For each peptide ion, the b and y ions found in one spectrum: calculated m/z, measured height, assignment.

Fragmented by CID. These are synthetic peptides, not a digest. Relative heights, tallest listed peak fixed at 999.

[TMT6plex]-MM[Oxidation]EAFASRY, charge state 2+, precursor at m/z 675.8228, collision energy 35
585.29: 999 b8++; 643.32: 999 y5; 714.36: 666 y6; 637.29: 333 b3
926.43: 333 b6

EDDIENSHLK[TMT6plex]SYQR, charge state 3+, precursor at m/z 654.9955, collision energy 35
745.90: 999 y10++; 681.38: 779 y9++; 624.36: 593 y8++; 455.77: 430 y5++
512.31: 418 y6++; 580.84: 418 y7++; 859.95: 267 y12++; 553.27: 232 y4
803.31: 197 b7; 705.86: 186 b10++; 602.23: 70 b5; 894.93: 70 b13++
303.18: 58 y2; 360.10: 58 b3; 466.24: 58 y3; 917.47: 46 y13++
473.19: 35 b4; 527.23: 35 b9++; 1053.45: 35 b9; 470.69: 23 b8++
749.37: 23 b11++; 830.90: 23 b12++; 940.36: 23 b8; 716.27: 12 b6

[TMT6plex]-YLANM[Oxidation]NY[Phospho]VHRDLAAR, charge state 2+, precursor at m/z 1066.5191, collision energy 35
430.28: 999 y4; 1702.76: 809 b11; 838.43: 569 b5; 577.35: 360 b3
979.46: 340 b14++; 506.32: 320 b2; 545.30: 320 y5; 870.41: 300 y14++
691.40: 290 b4; 908.43: 260 b12++; 393.23: 240 b1; 1294.57: 240 b8
937.53: 190 y8; 952.48: 180 b6; 1195.51: 150 b7; 1815.85: 150 b12
778.35: 140 y12++; 1587.73: 140 b10; 943.94: 120 b13++; 1886.88: 120 b13
701.41: 110 y6; 1180.56: 100 y9; 1555.68: 100 y12; 1431.63: 90 b9
1957.92: 90 b14; 716.32: 70 b9++; 1626.72: 60 y13; 794.37: 50 b10++
851.88: 50 b11++; 1441.64: 50 y11; 317.19: 40 y3; 1739.80: 40 y14
813.86: 20 y13++; 469.27: 10 y8++

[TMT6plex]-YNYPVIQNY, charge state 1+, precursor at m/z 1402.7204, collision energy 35
979.55: 999 b6; 866.46: 839 b5; 670.34: 809 b3; 1107.60: 789 b7
1221.65: 579 b8; 507.28: 240 b2; 733.39: 220 y6; 767.39: 150 b4
896.45: 100 y7; 1010.49: 30 y8; 393.23: 20 b1; 537.27: 10 y4

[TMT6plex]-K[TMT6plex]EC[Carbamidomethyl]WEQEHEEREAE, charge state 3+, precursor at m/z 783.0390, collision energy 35
724.87: 999 b7++; 857.92: 847 b9++; 660.34: 721 b6++; 596.32: 607 b5++
633.28: 569 y5; 899.39: 556 y7; 793.40: 379 b8++; 922.44: 379 b10++
762.33: 303 y6; 504.24: 278 y4; 716.47: 202 b2; 1156.49: 190 y9
531.79: 177 b4++; 1028.43: 164 y8; 358.74: 152 b2++; 438.75: 152 b3++
1191.62: 114 b5; 587.43: 101 b1; 1448.72: 101 b7; 1285.53: 89 y10
450.20: 76 y7++; 1100.53: 63 b13++; 1319.68: 51 b6; 736.31: 38 y11++
816.32: 38 y12++; 1062.58: 38 b4; 1471.61: 38 y11; 1631.64: 38 y12
294.22: 25 b1++; 578.75: 25 y9++; 643.27: 25 y10++; 876.50: 25 b3
1000.49: 25 b11++; 1065.01: 25 b12++; 1760.68: 25 y13; 514.72: 13 y8++
880.84: 13 y13++

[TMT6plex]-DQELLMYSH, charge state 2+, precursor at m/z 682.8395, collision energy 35
959.51: 999 b6; 828.47: 969 b5; 1209.60: 839 b8; 1122.57: 719 b7
650.30: 450 y5; 715.38: 450 b4; 602.30: 280 b3; 537.21: 230 y4
345.20: 190 b1; 406.17: 190 y3; 243.11: 180 y2; 763.38: 140 y6
1020.48: 70 y8; 473.26: 60 b2; 510.74: 50 y8++; 892.42: 40 y7
269.11: 30 y4++; 382.19: 30 y6++; 446.72: 20 y7++; 325.65: 10 y5++

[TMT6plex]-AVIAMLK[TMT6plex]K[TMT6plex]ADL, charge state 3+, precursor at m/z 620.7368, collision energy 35
780.50: 999 y10++; 400.28: 600 b2; 584.40: 600 b4; 593.39: 600 b7++
674.43: 600 y8++; 715.44: 600 b5; 730.97: 600 y9++; 301.21: 400 b1
513.36: 400 b3; 573.39: 400 y6++; 675.42: 400 y4; 638.91: 200 y7++
828.52: 200 b6

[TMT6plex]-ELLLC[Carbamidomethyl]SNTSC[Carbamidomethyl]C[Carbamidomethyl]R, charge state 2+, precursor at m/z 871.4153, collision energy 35
585.38: 999 b3; 1044.37: 380 y8; 1157.45: 380 y9; 698.46: 340 b4
1270.53: 260 y10; 472.30: 250 b2; 359.21: 230 b1; 1383.62: 210 y11
884.33: 150 y7; 1059.57: 120 b7; 683.26: 110 y5; 858.50: 100 b5
797.30: 80 y6; 1160.62: 80 b8; 582.21: 70 y4; 1567.71: 60 b11
945.53: 40 b6; 495.18: 30 y3; 1247.65: 30 b9; 1407.68: 30 b10
335.15: 10 y2

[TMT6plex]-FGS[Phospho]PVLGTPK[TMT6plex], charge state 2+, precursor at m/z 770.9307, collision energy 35
940.60: 999 y7; 473.33: 280 y2; 631.40: 180 y4; 910.46: 140 b6
744.48: 120 y5; 376.28: 70 y1; 797.38: 60 b5; 377.24: 50 b1
601.26: 40 b3; 434.26: 30 b2; 574.38: 30 y3; 967.49: 30 b7
1068.53: 20 b8; 1164.62: 10 y9